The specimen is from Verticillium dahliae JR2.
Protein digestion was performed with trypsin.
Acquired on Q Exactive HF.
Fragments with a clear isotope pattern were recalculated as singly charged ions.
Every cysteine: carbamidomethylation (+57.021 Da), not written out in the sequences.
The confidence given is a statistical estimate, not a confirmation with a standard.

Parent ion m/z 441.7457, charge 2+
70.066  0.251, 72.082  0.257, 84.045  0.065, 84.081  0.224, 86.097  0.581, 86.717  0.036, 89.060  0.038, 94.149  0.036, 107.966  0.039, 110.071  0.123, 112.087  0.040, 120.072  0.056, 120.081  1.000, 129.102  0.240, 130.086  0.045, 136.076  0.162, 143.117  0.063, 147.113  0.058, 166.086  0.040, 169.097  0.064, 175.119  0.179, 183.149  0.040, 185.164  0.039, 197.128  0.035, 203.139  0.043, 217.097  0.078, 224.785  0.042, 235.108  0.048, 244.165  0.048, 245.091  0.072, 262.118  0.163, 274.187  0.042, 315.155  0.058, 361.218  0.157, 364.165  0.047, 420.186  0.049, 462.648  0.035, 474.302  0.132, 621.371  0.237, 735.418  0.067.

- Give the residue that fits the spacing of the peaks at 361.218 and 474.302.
  The residue matching the gap of 113.084 is leucine or isoleucine (L/I), residue mass 113.084.

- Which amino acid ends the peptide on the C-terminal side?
  The residue is arginine (R).

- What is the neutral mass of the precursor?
  881.477 Da, from (m/z − 1.00728) × 2.

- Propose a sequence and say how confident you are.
  FNFLSVR [0.99]

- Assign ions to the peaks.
  imm V (72.082) | imm L/I (86.097) | imm R-NH3 (112.087) | imm F (120.081) | y1 (175.119) | b2-NH3 (245.091) | b2 (262.118) | y2 (274.187) | y3 (361.218) | y4 (474.302) | y5 (621.371) | y6 (735.418)

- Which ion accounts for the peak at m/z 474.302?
  The peak at m/z 474.302 is y4: the last 4 residues (LSVR), charge 1+.